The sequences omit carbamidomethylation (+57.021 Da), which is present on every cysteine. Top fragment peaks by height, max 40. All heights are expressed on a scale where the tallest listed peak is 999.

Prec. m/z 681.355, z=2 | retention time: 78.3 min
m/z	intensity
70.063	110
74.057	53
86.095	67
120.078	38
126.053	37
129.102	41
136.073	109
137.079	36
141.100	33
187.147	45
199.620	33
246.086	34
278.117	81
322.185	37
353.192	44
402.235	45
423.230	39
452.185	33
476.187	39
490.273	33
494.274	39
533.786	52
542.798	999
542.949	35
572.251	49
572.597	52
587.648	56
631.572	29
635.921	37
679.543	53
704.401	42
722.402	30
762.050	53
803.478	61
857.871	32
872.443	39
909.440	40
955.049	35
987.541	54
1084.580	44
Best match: YNPPWTLPAFR
Reliability: near certain, 99%
Close rivals: none close
PTMs: none
Chemical formula: C67H92N16O15
Calculated monoisotopic mass: 1360.6928 Da
Bonds covered: 5 of 10
Neutral mass: 1360.695 Da
Residues whose order the peaks leave open: Y1-N2, P4-W5, T6-L7, P8-A9, F10-R11
Annotation: 70.063 -> imm. P | 86.095 -> imm. L/I | 136.073 -> imm. Y | 278.117 -> b(2)+ | 322.185 -> y(2)+ | 490.273 -> y(4)+ | 494.274 -> y(8)++ | 533.786 -> y(9)-H2O++ | 542.798 -> y(9)++ | 704.401 -> y(6)+ | 872.443 -> b(7)+ | 987.541 -> y(8)+ | 1084.580 -> y(9)+

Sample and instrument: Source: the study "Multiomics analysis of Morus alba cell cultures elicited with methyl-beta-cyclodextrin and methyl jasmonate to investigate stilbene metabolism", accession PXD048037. Sample source (organism): Morus alba. Recorded for this sample: material: suspension culture cells; extract: total protein, phenol extraction, tryptic digest. Enzymatic digestion was performed using trypsin. Note that the data were acquired on 6550 iFunnel Q-TOF LC/MS with CID fragmentation.